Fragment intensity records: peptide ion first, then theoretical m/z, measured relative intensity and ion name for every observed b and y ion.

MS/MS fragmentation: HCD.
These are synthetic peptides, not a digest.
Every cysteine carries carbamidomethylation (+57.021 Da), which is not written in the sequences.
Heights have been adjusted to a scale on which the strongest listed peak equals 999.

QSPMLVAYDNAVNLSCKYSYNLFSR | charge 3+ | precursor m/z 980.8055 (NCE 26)
175.119 25 = y1 | 216.098 126 = b2 | 262.151 33 = y2 | 313.151 17 = b3
409.219 32 = y3 | 444.191 38 = b4 | 522.303 16 = y4 | 557.275 78 = b5
589.304 8 = y9²⁺ | 636.346 48 = y5 | 656.344 56 = b6 | 669.319 19 = y10²⁺
712.835 28 = y11²⁺ | 727.381 16 = b7 | 769.377 18 = y12²⁺ | 799.410 35 = y6
826.398 70 = y13²⁺ | 875.933 46 = y14²⁺ | 886.442 95 = y7 | 911.451 37 = y15²⁺
968.473 139 = y16²⁺ | 1025.986 182 = y17²⁺ | 1049.505 112 = y8 | 1107.518 437 = y18²⁺
1143.036 999 = y19²⁺ | 1177.600 32 = y9 | 1190.551 11 = b11 | 1192.571 514 = y20²⁺
1249.113 210 = y21²⁺ | 1314.633 67 = y22²⁺ | 1337.631 52 = y10 | 1363.159 298 = y23²⁺
1406.675 16 = y24²⁺ | 1424.663 91 = y11 | 1537.747 31 = y12 | 1651.790 64 = y13
1750.858 15 = y14

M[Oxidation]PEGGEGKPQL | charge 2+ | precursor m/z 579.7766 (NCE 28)
132.102 94 = y1 | 245.095 539 = b2 | 260.160 70 = y2 | 357.213 999 = y3
374.138 414 = b3 | 431.159 78 = b4 | 450.200 41 = b9²⁺ | 457.733 25 = y9²⁺
485.308 63 = y4 | 488.181 31 = b5 | 506.259 511 = y10²⁺ | 514.229 128 = b10²⁺
542.330 336 = y5 | 617.224 83 = b6 | 671.372 134 = y6 | 674.245 40 = b7
728.394 228 = y7 | 785.415 813 = y8 | 802.340 115 = b8 | 899.393 25 = b9
914.458 427 = y9 | 1011.511 221 = y10

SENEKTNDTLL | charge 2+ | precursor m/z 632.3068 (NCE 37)
132.102 512 = y1 | 217.082 999 = b2 | 245.186 546 = y2 | 331.125 395 = b3
402.180 49 = b7²⁺ | 459.694 69 = b8²⁺ | 460.167 320 = b4 | 510.217 63 = b9²⁺
588.262 240 = b5 | 689.310 365 = b6 | 803.353 301 = b7 | 918.380 445 = b8
933.489 44 = y8 | 1019.428 252 = b9 | 1047.532 47 = y9